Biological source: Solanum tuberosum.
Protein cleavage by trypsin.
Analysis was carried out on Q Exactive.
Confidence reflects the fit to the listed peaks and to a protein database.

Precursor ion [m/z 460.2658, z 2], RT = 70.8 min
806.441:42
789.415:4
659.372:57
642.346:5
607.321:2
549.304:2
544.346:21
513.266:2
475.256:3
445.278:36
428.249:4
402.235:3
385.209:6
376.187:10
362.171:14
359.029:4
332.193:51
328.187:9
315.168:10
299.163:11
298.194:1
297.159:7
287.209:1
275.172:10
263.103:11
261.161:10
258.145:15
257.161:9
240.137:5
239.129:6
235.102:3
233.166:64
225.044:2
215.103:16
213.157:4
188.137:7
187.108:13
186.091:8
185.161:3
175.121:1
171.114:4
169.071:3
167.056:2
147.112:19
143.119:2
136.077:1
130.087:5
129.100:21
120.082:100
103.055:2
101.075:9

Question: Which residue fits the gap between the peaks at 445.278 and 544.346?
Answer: Gap of 99.068 observed, consistent with residue mass 99.068 for valine (V).

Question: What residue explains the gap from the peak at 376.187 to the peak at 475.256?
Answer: Delta = 99.069; match: valine (V) (residue mass 99.068).

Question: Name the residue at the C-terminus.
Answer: Lysine, i.e. K.

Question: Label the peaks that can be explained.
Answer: immonium F (120.082), y1-NH3 (130.087), int LG-CO (143.119), y1 (147.112), int LG (171.114), int DV-CO (187.108), int DV (215.103), a2 (233.166), y2-H2O (257.161), y2-NH3 (258.145), b2 (261.161), int FD (263.103), y2 (275.172), y3-NH3 (315.168), int DVL (328.187), y3 (332.193), int FDV (362.171), b3 (376.187), int DVLG (385.209), y4-NH3 (428.249), y4 (445.278), b4 (475.256), y5 (544.346), y6-NH3 (642.346), y6 (659.372), y7-NH3 (789.415), y7 (806.441)

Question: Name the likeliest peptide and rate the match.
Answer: {"IFDVLGQK": 0.99}

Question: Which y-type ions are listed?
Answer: y1, y2, y3, y4, y5, y6 and y7.

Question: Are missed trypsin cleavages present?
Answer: No missed cleavages.

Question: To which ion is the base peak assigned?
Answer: The m/z 120.082 peak is immonium F, meaning the immonium ion of phenylalanine.

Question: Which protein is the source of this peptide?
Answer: Probable linoleate 9S-lipoxygenase 3 (LOX1.3, Q43189), residues 44 to 51; number of other genes with the same peptide: 7.